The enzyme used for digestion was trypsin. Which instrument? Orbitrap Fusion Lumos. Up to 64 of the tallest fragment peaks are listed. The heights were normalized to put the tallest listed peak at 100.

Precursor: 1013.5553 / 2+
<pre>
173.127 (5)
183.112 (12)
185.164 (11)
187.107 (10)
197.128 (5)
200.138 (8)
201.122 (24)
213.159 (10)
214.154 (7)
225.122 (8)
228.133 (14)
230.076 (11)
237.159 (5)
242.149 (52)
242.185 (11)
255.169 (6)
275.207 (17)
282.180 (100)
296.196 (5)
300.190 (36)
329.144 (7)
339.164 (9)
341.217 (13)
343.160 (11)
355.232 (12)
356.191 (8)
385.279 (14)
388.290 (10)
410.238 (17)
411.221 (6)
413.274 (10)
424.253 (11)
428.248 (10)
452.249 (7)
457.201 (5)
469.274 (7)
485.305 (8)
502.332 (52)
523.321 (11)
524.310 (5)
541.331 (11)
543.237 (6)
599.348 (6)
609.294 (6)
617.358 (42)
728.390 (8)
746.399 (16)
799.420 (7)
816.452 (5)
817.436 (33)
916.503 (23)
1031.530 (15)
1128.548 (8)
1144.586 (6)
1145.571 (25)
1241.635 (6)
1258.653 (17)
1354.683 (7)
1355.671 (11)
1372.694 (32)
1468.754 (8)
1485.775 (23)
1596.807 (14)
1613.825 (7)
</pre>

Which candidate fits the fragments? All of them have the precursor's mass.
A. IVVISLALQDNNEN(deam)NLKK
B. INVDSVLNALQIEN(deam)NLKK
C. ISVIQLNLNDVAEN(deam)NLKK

C, ISVIQLNLNDVAEN(deam)NLKK. Matched ions (b and y): 7 for A, 6 for B and 16 for C.

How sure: 0.98
Assignments: [(173.127, "a2"), (183.112, "b2-H2O"), (185.164, "int VI-CO"), (187.107, "int SV"), (200.138, "int LN-CO"), (201.122, "b2"), (213.159, "int VI"), (214.154, "int IQ-CO"), (228.133, "int LN"), (230.076, "int ND"), (242.149, "int IQ"), (242.185, "int LK"), (275.207, "y2"), (282.180, "b3-H2O"), (300.190, "b3"), (329.144, "int NDV"), (341.217, "int VIQ"), (343.160, "int LND"), (355.232, "int IQL"), (356.191, "int QLN"), (385.279, "a4"), (388.290, "y3"), (413.274, "b4"), (428.248, "int SVIQ"), (457.201, "int NLND"), (469.274, "int IQLN"), (485.305, "y4-NH3"), (502.332, "y4"), (523.321, "b5-H2O"), (524.310, "b5-NH3"), (541.331, "b5"), (617.358, "y5"), (728.390, "y6-H2O"), (746.399, "y6"), (799.420, "y7-H2O"), (817.436, "y7"), (916.503, "y8"), (1031.530, "y9"), (1128.548, "y10-NH3"), (1145.571, "y10"), (1241.635, "y11-NH3"), (1258.653, "y11"), (1354.683, "y12-H2O"), (1355.671, "y12-NH3"), (1372.694, "y12"), (1468.754, "y13-NH3"), (1485.775, "y13"), (1596.807, "y14-NH3")]